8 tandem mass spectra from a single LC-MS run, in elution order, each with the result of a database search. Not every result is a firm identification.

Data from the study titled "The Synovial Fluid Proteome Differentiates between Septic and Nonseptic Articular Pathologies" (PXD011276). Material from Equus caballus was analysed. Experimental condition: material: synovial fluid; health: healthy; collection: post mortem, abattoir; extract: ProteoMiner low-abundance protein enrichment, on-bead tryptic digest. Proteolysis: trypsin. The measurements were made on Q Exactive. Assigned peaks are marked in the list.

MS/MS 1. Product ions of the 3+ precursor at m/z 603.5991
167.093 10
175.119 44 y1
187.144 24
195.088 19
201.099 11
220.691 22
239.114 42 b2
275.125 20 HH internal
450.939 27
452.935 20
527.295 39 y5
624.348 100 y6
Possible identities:
- THHHSC(cam)C(cam)QHPPSPAR: probable
Modified residues: carbamidomethylation on C6 and carbamidomethylation on C7; Monoisotopic mass: 1807.7743 Da; Error: +0.6 ppm; Protein's organism: Equus caballus

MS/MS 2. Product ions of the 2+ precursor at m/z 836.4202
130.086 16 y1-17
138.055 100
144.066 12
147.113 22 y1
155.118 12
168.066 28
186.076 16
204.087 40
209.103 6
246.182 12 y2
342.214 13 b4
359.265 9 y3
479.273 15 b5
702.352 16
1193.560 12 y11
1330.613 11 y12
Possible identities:
- KAAAHSDSSSQQDLVK: probable
Modified residues: none; Monoisotopic mass: 1670.8224 Da; Error: +2.1 ppm; Protein's organism: Equus caballus

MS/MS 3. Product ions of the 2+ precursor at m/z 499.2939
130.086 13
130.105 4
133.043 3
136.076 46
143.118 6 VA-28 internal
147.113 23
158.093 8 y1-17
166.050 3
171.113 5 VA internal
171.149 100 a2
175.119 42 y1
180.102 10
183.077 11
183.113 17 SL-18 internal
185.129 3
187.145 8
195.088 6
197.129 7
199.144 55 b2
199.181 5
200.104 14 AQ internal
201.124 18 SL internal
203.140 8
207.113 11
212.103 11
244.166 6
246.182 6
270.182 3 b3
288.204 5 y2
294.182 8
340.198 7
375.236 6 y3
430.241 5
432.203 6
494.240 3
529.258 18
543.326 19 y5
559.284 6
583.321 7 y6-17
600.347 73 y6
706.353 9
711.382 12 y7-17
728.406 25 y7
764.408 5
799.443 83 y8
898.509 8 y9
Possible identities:
- VVAQGPASLR: secure
Modified residues: none; Monoisotopic mass: 996.5716 Da; Error: +1.6 ppm; Protein's organism: Equus caballus

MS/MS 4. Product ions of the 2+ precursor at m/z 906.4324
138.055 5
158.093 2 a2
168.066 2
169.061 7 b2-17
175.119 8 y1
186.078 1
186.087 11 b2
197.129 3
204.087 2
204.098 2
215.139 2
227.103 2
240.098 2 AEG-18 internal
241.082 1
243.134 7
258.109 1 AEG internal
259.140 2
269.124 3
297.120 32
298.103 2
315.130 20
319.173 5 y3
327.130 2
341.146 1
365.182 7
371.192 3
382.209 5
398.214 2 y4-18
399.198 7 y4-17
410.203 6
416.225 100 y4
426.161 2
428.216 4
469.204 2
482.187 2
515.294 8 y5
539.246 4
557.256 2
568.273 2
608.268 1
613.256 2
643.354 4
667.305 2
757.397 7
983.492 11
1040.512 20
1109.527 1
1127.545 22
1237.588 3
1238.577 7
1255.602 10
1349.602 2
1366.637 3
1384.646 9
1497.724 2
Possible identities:
- GQVYAEGERFC(cam)VPGSR: favoured

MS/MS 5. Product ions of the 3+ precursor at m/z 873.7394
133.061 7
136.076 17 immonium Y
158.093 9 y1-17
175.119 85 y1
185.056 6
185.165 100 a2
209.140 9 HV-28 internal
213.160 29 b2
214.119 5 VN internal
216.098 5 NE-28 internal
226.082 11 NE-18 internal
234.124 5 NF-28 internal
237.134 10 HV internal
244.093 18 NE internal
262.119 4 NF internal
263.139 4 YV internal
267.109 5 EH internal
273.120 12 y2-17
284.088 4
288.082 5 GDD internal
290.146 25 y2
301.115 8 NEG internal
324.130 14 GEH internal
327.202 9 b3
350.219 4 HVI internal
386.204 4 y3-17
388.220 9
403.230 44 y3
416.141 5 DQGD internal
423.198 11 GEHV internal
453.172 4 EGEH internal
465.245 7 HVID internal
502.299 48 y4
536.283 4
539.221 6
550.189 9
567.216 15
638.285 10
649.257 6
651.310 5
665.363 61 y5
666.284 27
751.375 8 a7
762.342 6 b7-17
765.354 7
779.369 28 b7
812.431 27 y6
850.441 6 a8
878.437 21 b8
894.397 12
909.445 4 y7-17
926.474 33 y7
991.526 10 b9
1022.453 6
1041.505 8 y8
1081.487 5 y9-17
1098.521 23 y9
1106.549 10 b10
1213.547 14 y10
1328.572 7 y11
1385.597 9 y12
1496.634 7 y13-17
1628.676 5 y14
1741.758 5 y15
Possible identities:
- LVNEGEHVIDQGDDGDNFYVIDR: secure
Modified residues: none; Monoisotopic mass: 2618.1885 Da; Error: +3.0 ppm; Protein's organism: Equus caballus

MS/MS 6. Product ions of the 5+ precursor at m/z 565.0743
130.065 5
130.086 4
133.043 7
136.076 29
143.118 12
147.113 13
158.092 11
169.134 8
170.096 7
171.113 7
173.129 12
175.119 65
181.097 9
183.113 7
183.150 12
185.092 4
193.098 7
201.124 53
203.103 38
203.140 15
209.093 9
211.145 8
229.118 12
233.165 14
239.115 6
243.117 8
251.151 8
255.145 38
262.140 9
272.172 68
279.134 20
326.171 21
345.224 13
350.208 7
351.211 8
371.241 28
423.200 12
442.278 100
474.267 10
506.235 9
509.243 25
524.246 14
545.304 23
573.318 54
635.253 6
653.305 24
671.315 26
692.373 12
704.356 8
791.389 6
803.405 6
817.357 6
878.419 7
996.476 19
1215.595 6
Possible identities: no reliable match

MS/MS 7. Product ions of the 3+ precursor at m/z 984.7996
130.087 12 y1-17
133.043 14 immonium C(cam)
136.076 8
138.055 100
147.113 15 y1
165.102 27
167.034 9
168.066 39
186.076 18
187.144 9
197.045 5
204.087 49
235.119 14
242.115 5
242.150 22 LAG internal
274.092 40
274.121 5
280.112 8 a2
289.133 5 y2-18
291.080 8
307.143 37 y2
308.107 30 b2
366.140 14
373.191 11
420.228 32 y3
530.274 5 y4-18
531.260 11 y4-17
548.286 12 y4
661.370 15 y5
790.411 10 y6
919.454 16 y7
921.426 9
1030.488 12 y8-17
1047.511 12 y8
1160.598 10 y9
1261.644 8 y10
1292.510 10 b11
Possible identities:
- FC(cam)FTPHVEGGC(cam)LAGSATLQEELQLC(cam)K: probable
Modified residues: carbamidomethylation on C2, carbamidomethylation on C11 and carbamidomethylation on C25; Monoisotopic mass: 2951.3616 Da; Error: +5.2 ppm; Protein's organism: Equus caballus

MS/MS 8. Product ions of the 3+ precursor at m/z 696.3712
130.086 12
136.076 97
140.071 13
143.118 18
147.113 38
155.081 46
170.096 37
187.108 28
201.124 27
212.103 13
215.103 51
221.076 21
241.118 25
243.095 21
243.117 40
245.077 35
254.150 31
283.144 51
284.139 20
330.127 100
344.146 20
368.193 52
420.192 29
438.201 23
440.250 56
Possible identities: no confident match